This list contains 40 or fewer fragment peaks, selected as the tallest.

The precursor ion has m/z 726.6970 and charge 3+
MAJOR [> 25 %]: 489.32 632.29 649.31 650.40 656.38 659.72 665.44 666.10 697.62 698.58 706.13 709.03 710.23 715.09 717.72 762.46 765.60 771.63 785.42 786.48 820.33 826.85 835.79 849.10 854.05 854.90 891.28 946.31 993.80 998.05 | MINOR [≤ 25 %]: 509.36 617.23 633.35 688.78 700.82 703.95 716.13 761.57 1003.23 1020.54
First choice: LAPNIFEPYIEEIC[+57.0215]NSIR
Confidence: fairly confident, 90%
Close rivals: none in contention
Precursor mass error: -6.2 ppm
Explained intensity: 46%
Cleavages seen: 8 of 17
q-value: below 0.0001
Observed mass: 2177.069 Da
Peaks accounted for:
ion	m/z
y4	489.32
y5	649.31
y6	762.46
y8	1020.54
y11²⁺	697.62
y13²⁺	835.79
b5	509.36
b6	656.38
b7	785.42
b12²⁺	709.03
b13²⁺	765.60
b16²⁺	946.31
y5-NH3	632.29
y5 M+1	650.40
b7 M+1	786.48

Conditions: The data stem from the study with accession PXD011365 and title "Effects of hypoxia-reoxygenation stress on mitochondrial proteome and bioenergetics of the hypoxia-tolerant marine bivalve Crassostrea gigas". Sample species: Magallana gigas. Experimental condition: material: gill mitochondria; extract: phosphoprotein-enriched mitochondrial proteins. Proteins were digested with trypsin. Fragment tolerance: 0.5 m/z.